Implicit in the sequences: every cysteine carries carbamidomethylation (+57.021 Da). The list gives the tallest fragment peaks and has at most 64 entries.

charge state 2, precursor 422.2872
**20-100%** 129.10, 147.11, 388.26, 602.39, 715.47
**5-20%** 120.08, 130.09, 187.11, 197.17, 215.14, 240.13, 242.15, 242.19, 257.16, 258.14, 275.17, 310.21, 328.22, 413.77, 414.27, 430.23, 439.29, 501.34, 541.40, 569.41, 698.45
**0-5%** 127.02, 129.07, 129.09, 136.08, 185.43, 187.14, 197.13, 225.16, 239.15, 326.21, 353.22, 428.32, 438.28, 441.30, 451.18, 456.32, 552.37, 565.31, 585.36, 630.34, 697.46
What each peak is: 147.11 y1 +K; 275.17 y2 +Q; 388.26 y3 +L; 501.34 y4 +L; 602.39 y5 +T; 715.47 y6 +L; 242.19 b2 +KL; 456.32 b4 +TL; 569.41 b5 +L; 697.46 b6 +Q; 129.10 y1-H2O; 130.09 y1-NH3; 257.16 y2-H2O; 258.14 y2-NH3; 585.36 y5-NH3; 698.45 y6-NH3; 225.16 b2-NH3; 326.21 b3-NH3; 439.29 b4-NH3; 552.37 b5-NH3; 428.32 a4; 413.77 precursor-NH3^2; 187.14 int LT-CO; 197.13 int LT-H2O; 215.14 int LT; 242.15 int LQ; 310.21 int LTL-H2O; 328.22 int LTL; 441.30 int LTLL
Likeliest peptide: KLTLLQK (0.99)
Modified residues: none | Formula: C39H74N10O10 | Calculated monoisotopic mass: 842.5589 Da | Precursor mass error: +1.1 ppm | Explained intensity: 83% | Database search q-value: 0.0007 | Observed mass: 842.560 Da | Specificity: one end was not made by the enzyme | Order not fixed by the main ion series: none

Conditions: The sample was taken from Homo sapiens. The sample: material: L-PRF conditioned medium; extract: conditioned medium, 3 kDa ultrafiltration. The enzyme used for digestion was trypsin. Spectra from LTQ Orbitrap Elite, fragmentation method HCD.